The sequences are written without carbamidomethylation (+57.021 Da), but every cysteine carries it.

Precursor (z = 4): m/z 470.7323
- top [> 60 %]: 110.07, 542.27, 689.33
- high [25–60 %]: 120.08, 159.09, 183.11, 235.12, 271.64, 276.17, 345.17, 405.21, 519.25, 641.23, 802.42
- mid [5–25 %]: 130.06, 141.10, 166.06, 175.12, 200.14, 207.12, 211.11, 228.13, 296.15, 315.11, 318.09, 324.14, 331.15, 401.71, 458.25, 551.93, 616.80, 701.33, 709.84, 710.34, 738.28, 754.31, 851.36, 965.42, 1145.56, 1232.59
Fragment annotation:
y1 175.12
y2 276.17
y3 405.21
y4 542.27
y4 2+ 271.64
y5 689.33
y5 2+ 345.17
y6 802.42
y6 2+ 401.71
y7 2+ 458.25
y9 1145.56
y10 1232.59
y10 2+ 616.80
y11 2+ 709.84
y12 3+ 519.25
b2 228.13
b8 965.42
y11-NH3 2+ 701.33
b2-NH3 211.11
a2 200.14
internal PH-CO 207.12
internal PH 235.12
internal HW-CO 296.15
internal SDD 318.09
internal HW 324.14
internal PHWSDD 738.28
immonium H 110.07
immonium F 120.08
immonium W 159.09
y11 2+ isotope 710.34
Plausible peptides:
* INPHWSDDILFHETR | almost certain
PTMs: none; Calculated mass: 1878.9013 Da; Precursor mass error: -0.6 ppm; Intensity explained: 84%; Order taken from the database: I1-N2

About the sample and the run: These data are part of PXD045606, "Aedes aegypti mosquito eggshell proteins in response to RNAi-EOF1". The sample analysed here came from Aedes aegypti aegypti. The sample: material: eggshell from mature ovarian follicles; extract: 6 M guanidine hydrochloride extraction, gel band; time: 4 days after blood meal. Proteins were subjected to digestion with trypsin. What were the spectra measured on? Q Exactive Plus.